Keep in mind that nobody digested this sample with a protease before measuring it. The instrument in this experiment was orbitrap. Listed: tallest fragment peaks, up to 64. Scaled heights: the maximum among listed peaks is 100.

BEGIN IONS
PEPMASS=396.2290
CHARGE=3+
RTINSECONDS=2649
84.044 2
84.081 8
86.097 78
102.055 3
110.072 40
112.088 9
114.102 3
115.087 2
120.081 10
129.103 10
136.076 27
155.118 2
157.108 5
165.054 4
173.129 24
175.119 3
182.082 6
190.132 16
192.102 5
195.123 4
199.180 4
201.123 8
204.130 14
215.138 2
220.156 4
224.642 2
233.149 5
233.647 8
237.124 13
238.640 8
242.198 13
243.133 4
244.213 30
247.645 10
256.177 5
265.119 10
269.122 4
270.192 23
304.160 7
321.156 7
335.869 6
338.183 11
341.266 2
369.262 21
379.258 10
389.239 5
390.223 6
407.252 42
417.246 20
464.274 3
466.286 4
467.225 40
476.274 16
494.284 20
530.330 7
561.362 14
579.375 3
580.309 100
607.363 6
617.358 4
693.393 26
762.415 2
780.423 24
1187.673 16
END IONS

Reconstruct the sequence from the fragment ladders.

A neutral mass of 1185.665 Da follows from the precursor at m/z 396.2290 with charge 3+.

y ladder, read from the C-terminal end, beginning with water plus a proton (19.018):
y1 182.082: +163.064 = Y
y2 338.183: +156.101 = R
y3 467.225: +129.042 = E
y4 580.309: +113.084 = L/I
y5 693.393: +113.084 = L/I
y6 780.423: +87.030 = S
From the final y ion to the whole peptide (MH+): 406.25 = an unread stretch

For the b series, read from the N-terminus and start from a proton (1.007):
b2 270.192: +269.185 = a gap (could be L/I + R, in either order)
b3 407.252: +137.060 = H
b4 494.284: +87.032 = S
b5 607.363: +113.079 = L/I

Result: {269.185}HSLLERY, incomplete where a mass is shown. L = Leu or Ile.

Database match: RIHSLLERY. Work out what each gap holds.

RI weighs 269.185, for the gap of 269.185.
The peptide's calculated mass is 1185.662 Da.

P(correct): 0.99
Fragment annotation: 84.044 imm E-H2O | 86.097 imm L/I | 102.055 imm E | 110.072 imm H | 112.088 imm R-NH3 | 136.076 imm Y | 173.129 SL-CO internal | 182.082 y1 | 195.123 b3-H2O²⁺ | 201.123 SL internal | 204.130 b3²⁺ | 215.138 LE-CO internal | 238.640 b4-H2O²⁺ | 242.198 a2 | 243.133 LE internal | 247.645 b4²⁺ | 270.192 b2 | 321.156 y2-NH3 | 338.183 y2 | 379.258 a3 | 389.239 b3-H2O | 390.223 precursor-H2O³⁺ | 407.252 b3 | 466.286 a4 | 467.225 y3 | 476.274 b4-H2O | 494.284 b4 | 579.375 a5 | 580.309 y4 | 607.363 b5 | 693.393 y5 | 762.415 y6-H2O | 780.423 y6